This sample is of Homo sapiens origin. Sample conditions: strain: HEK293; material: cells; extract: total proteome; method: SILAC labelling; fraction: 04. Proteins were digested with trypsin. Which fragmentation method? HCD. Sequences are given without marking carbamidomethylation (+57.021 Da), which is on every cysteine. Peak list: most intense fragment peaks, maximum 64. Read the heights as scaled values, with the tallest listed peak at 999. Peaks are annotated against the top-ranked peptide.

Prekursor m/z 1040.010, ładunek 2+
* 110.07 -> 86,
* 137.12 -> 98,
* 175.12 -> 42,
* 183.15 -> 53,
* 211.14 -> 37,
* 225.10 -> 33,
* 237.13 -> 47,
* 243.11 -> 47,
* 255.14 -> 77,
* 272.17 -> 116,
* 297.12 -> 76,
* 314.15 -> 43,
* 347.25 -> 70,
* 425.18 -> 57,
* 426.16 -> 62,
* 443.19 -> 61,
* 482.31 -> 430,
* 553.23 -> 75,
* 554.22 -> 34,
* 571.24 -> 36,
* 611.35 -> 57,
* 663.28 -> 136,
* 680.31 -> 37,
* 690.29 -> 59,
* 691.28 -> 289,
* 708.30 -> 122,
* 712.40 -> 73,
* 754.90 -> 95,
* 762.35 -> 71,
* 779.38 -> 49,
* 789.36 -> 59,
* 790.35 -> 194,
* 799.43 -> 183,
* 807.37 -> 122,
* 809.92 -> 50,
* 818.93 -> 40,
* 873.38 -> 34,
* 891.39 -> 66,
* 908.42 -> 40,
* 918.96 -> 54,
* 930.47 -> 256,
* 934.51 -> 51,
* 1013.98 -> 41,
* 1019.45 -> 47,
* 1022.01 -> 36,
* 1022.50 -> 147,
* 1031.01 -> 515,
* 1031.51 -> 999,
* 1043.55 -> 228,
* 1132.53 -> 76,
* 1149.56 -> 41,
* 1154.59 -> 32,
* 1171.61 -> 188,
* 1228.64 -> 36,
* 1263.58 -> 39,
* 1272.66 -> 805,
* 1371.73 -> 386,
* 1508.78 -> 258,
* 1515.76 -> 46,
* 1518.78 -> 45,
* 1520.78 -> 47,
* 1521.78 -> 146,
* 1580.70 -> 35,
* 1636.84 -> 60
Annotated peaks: 175.12 = y1+, 272.17 = y2+, 482.31 = y4+, 611.35 = y5+, 712.40 = y6+, 799.43 = y7+, 930.47 = y8+, 1043.55 = y9+, 1171.61 = y10+, 1272.66 = y11+, 1371.73 = y12+, 1508.78 = y13+, 754.90 = y13++, 1636.84 = y14+, 818.93 = y14++, 918.96 = y16++, 243.11 = b2+, 314.15 = b3+, 443.19 = b4+, 571.24 = b5+, 708.30 = b6+, 807.37 = b7+, 908.42 = b8+, 1149.56 = b10+, 255.14 = y2-NH3+, 1154.59 = y10-NH3+, 809.92 = y14-H2O++, 225.10 = b2-H2O+, 297.12 = b3-NH3+, 425.18 = b4-H2O+, 426.16 = b4-NH3+, 553.23 = b5-H2O+, 554.22 = b5-NH3+, 690.29 = b6-H2O+, 691.28 = b6-NH3+, 789.36 = b7-H2O+, 790.35 = b7-NH3+, 891.39 = b8-NH3+, 1019.45 = b9-NH3+, 1132.53 = b10-NH3+, 1263.58 = b11-NH3+, 1580.70 = b14-NH3+, 680.31 = a6+, 779.38 = a7+, 1031.01 = precursor-H2O++, 1031.51 = precursor-NH3++, 183.15 = internal-PL-CO, 211.14 = internal-PL, 237.13 = internal-HV, 110.07 = imm(H)
Candidate: QNAEQHVTQLMSTEPLPR
Match probability: 90%
Alternative assignments: none close
Explained intensity: 87%; Bond coverage: 15 of 17; From protein: Inner centromere protein (INCENP, Q9NQS7); Position in protein: 177-194; Taxon: Homo sapiens; Order not fixed by the main ion series: Q1-N2, P15-L16